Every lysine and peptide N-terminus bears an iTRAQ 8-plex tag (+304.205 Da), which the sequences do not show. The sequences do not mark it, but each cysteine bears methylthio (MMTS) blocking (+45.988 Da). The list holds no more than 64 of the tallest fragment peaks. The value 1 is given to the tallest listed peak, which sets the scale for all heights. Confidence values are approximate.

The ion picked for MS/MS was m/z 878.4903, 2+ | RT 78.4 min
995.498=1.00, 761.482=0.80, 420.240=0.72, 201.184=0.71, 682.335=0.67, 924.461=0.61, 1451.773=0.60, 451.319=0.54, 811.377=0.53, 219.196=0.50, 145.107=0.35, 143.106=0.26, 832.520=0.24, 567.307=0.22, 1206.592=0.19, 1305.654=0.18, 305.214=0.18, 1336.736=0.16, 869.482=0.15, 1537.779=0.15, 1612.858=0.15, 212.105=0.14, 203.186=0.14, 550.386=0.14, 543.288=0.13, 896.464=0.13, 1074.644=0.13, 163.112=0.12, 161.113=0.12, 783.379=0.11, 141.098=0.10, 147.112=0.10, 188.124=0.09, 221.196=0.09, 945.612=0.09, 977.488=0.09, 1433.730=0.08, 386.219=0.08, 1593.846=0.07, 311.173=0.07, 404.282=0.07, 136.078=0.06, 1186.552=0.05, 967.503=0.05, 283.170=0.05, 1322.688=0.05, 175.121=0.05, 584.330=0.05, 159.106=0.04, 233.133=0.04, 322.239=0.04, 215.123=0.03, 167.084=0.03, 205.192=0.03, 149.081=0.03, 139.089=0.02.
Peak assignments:
- 995.498: b6+
- 761.482: y4+
- 420.240: b1+
- 682.335: b3+
- 924.461: b5+
- 451.319: y1+
- 811.377: b4+
- 832.520: y5+
- 567.307: b2+
- 1206.592: b8+
- 1305.654: b9+
- 305.214: intact tag
- 1336.736: y9+
- 869.482: precursor-H2O++
- 212.105: internal PN
- 550.386: y2+
- 896.464: a5+
- 1074.644: y7+
- 783.379: a4+
- 977.488: b6-H2O+
- 311.173: internal PNV
- 967.503: a6+
Peptide matches: {"DFDELAPNVK": "confident, 99%"}
PTMs: only the fixed ones | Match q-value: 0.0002 | Stretches of unproven order: P7-N8

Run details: Organisms in this study: Lupinus albus and Lupinus mutabilis. Sample conditions: material: embryonic axes; time: 96 h in vitro culture; medium: Heller medium. Cleavage enzyme: trypsin. The instrument in this experiment was Q Exactive.